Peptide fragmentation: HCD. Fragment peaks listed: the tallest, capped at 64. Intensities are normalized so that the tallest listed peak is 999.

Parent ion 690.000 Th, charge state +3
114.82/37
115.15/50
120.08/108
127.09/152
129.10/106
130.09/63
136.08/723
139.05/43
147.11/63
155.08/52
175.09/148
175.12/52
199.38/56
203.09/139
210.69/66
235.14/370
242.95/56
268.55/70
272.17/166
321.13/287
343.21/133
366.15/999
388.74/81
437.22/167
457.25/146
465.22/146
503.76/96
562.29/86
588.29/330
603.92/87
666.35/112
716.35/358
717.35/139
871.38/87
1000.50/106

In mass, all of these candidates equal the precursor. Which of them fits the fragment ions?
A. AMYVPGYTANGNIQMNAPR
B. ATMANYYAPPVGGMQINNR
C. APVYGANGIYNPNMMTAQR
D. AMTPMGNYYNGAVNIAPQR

A, i.e. AMYVPGYTANGNIQMNAPR. b and y ions that find a matching peak: 10 for A, 1 for B, 1 for C and 2 for D.

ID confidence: 99%
Assignments: 366.15 = b3 | 136.08 = imm(Y) | 716.35 = y6 | 588.29 = y5 | 437.22 = a4 | 272.17 = y2 | 127.09 = internal-PG-CO | 175.09 = a2 | 457.25 = y4 | 465.22 = b4 | 203.09 = b2 | 343.21 = y3 | 1000.50 = y9 | 175.12 = y1 | 155.08 = internal-PG